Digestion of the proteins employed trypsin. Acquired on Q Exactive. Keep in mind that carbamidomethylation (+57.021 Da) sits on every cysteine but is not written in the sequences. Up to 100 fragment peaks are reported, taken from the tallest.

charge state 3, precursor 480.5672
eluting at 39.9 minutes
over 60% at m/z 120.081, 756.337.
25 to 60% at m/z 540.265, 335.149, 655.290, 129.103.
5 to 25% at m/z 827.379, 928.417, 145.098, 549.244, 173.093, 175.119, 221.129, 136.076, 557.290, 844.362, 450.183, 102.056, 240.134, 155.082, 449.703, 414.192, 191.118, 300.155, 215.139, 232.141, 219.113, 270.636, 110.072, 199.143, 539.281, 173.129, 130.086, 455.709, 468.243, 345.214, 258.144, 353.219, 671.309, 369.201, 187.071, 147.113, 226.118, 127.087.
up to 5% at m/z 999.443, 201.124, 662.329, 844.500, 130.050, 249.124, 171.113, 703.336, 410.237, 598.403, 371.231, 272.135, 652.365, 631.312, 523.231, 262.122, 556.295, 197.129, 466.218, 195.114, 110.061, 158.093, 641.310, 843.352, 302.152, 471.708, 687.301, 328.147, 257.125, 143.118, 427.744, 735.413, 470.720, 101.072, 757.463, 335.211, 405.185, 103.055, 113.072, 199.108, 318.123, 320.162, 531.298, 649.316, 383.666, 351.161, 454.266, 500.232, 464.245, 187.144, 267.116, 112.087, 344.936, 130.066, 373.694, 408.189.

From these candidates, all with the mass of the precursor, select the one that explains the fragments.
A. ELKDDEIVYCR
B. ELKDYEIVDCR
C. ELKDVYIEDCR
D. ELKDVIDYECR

B, peptide ELKDYEIVDCR.

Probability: 0.90
Not ruled out: EKLDYEIVDCR (prob. 0.05)
Matched peaks for the leading candidate: a1 at 102.056 | imm(R-NH3) at 112.087 | imm(Y) at 136.076 | y1-NH3 at 158.093 | y1 at 175.119 | a2 at 215.139 | y2-NH3 at 318.123 | y2 at 335.149 | b3-H2O at 353.219 | b3 at 371.231 | y3 at 450.183 | b4-H2O at 468.243 | y4 at 549.244 | b5-H2O at 631.312 | b5 at 649.316 | y5 at 662.329
Probably co-isolated: EKLGEITFATATDGNHGR, charge 4, m/z 479.99; its peaks: y2 at 232.141 | b2 at 258.144 | y3 at 369.201 | y5 at 540.265 | b5 at 557.290 | y6 at 655.290 | y7 at 756.337 | y8 at 827.379